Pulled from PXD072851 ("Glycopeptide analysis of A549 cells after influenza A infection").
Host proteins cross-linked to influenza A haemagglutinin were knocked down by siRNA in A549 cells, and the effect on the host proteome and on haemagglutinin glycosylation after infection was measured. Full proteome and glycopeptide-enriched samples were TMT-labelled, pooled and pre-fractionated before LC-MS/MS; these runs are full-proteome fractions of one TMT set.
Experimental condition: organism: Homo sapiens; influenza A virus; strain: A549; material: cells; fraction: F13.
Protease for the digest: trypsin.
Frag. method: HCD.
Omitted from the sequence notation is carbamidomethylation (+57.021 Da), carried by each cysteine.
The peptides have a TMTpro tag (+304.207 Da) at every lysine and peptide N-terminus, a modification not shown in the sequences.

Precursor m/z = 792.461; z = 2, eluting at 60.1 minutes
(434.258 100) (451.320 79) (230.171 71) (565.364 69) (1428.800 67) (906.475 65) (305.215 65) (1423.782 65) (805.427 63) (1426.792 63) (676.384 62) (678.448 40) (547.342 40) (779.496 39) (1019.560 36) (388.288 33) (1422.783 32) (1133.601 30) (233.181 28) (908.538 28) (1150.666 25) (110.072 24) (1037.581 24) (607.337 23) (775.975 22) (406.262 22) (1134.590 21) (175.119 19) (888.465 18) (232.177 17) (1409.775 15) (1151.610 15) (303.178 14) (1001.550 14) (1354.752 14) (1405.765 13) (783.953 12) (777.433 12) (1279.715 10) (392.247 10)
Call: ELEETLNK (prob. 0.99)
Modifications: only the fixed ones; Formula: C57[13C]14H120N12[15N]4O23; Intensity explained: 59%; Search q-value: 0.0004; Protein: CLIP-associating protein 2 (CLASP2, O75122); Protein positions: 87-94; Stretches of unproven order: none
Peak annotations:
451.320,y1
565.364,y2
678.448,y3
779.496,y4
908.538,y5
1037.581,y6
1150.666,y7
434.258,b1
547.342,b2
676.384,b3
805.427,b4
906.475,b5
1019.560,b6
1133.601,b7
888.465,b5-H2O
1001.550,b6-H2O
406.262,a1
777.433,a4
783.953,prec-NH3^2
305.215,whole tag